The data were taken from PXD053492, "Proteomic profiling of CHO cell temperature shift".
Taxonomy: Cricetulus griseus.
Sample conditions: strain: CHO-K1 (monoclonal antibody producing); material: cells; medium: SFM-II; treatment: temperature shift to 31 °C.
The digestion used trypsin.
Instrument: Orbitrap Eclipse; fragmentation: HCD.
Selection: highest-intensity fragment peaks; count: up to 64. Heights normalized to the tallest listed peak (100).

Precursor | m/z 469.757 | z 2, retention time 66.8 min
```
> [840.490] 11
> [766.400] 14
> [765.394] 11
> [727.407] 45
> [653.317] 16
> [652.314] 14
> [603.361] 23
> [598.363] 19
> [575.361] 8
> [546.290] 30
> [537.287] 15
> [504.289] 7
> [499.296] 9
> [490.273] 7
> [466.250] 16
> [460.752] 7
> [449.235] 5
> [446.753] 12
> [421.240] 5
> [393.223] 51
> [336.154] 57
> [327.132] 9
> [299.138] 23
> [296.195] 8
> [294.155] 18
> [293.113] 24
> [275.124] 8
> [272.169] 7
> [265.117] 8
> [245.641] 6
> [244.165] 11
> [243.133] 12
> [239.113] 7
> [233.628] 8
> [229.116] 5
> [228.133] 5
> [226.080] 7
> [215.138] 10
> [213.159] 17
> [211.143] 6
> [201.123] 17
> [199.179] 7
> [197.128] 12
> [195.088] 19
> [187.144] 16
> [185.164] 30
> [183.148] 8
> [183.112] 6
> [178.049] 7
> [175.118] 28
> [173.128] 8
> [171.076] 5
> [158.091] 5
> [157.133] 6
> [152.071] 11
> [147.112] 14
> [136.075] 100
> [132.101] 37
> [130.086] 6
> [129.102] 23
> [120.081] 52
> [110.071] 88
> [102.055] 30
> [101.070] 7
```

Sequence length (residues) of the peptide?
It contains 8 residues.

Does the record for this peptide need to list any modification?
Negative.

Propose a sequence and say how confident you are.
TYAPLAFR
Probability: 0.90

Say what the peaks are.
136.075 imm(Y), 336.154 b3, 120.081 imm(F), 393.223 y3, 546.290 b5, 175.118 y1, 603.361 y5, 265.117 b2, 460.752 prec-18^2, 158.091 y1-17
Probable co-eluting peptide: YYVTIIDAPGHR, 3+, precursor 468.91. Ions: 327.132 b2, 466.250 y4, 537.287 y5, 652.314 y6, 765.394 y7